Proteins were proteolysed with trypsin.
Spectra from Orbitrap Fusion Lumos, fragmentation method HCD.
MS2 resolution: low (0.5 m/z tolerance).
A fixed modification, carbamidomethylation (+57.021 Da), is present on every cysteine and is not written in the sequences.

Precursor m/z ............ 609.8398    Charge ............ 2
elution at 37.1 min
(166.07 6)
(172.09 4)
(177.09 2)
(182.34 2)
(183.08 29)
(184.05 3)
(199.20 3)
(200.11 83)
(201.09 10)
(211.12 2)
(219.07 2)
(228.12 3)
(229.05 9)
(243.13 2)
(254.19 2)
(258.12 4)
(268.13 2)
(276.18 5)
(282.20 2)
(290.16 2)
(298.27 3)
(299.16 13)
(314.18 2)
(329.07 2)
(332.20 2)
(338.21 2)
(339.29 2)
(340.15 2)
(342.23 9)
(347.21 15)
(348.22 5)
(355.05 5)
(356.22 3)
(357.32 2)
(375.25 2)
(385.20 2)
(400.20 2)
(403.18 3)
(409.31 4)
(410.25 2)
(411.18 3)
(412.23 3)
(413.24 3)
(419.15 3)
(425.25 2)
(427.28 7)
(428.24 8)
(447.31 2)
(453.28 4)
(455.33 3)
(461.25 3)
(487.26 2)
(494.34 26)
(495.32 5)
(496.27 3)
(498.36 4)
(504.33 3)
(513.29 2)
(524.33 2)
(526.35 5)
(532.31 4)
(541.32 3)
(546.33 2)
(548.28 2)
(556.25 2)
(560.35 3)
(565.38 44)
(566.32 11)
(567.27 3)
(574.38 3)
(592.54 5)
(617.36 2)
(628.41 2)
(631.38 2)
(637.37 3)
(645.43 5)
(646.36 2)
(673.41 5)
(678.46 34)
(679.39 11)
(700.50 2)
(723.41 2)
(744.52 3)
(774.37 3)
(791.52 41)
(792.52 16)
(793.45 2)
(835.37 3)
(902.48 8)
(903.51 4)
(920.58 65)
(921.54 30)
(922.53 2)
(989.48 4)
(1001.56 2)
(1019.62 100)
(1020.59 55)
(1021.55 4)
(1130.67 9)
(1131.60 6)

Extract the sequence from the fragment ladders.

With m/z 609.8398 and charge 2+, the precursor has a neutral mass of 1217.665 Da.

y series, C-terminal residue first, counted from water plus a proton (19.018):
y2 276.18: +257.16 = a gap that may be A + W, or C(+57.02) + P, or E + K/Q, or R + T (this step gives no order)
y3 347.21: +71.03 = A
y4 494.34: +147.13 = F
y5 565.38: +71.04 = A
y6 678.46: +113.08 = L/I
y7 791.52: +113.06 = L/I
y8 920.58: +129.06 = E
y9 1019.62: +99.04 = V
How far from the last y ion to MH+? 199.05 = a gap that may be A + K/Q (this step gives no order)

Start at 1.007 (a proton) and follow the b series from the N-terminus:
b2 200.11: +199.10 = a gap that may be A + K/Q (this step gives no order)
b3 299.16: +99.05 = V
b4 428.24: +129.08 = E
b5 541.32: +113.08 = L/I

Sequence with mass gaps: [199.10]VELLAFA[257.16]. Each L may be isoleucine.

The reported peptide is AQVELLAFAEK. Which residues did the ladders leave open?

199.10 = AQ (calculated 199.096)
257.16 = EK (calculated 257.138)
Peptide mass: 1217.666 Da (calculated).

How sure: 0.99
Peak assignments: 172.09 -> a2; 183.08 -> b2-NH3; 200.11 -> b2; 276.18 -> y2; 282.20 -> b3-NH3; 299.16 -> b3; 347.21 -> y3; 411.18 -> b4-NH3; 428.24 -> b4; 494.34 -> y4; 495.32 -> y4 iso1; 524.33 -> b5-NH3; 541.32 -> b5; 565.38 -> y5; 566.32 -> y5 iso1; 637.37 -> b6-NH3; 678.46 -> y6; 679.39 -> y6 iso1; 791.52 -> y7; 792.52 -> y7 iso1; 902.48 -> y8-H2O; 920.58 -> y8; 921.54 -> y8 iso1; 1001.56 -> y9-H2O; 1019.62 -> y9; 1020.59 -> y9 iso1; 1130.67 -> y10-NH3; 1131.60 -> y10-NH3 iso1